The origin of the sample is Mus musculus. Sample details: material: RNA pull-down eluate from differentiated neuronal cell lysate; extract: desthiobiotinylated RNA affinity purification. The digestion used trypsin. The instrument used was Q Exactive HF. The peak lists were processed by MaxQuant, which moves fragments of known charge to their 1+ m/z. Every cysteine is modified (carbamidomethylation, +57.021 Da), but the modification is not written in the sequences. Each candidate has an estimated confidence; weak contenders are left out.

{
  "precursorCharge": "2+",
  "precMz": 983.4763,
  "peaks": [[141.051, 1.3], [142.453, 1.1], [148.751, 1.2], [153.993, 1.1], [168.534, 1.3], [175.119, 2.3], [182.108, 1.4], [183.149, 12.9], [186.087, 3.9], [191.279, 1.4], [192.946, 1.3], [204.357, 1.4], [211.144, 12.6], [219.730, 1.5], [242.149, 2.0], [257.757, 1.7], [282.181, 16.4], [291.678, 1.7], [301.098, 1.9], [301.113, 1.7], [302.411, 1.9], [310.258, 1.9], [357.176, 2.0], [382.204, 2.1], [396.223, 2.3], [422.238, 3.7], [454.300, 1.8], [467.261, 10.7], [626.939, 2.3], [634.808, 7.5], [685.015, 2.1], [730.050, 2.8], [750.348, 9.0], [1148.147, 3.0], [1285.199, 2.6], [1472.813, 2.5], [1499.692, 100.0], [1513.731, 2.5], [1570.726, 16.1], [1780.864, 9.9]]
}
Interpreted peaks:
mz,ion
175.119,y1
183.149,internal PL-28
186.087,b2
211.144,internal PL
282.181,internal PLA
396.223,b4
467.261,b5
750.348,y12^2+
1499.692,y12
1570.726,y13
1780.864,y15
Candidates, best first:
  GQPLAPYNTTQFLMNDR, probability 0.90
Molecular formula: C86H132N24O27S
Monoisotopic mass: 1964.9414 Da
Precursor mass error: -1.7 ppm
Intensity explained: 76%
Cleavages seen: 4 of 16
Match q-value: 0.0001
Species: Mus musculus
Neutral mass: 1964.938 Da
Order not shown by the fragments: G1-Q2, P3-L4, P6-D16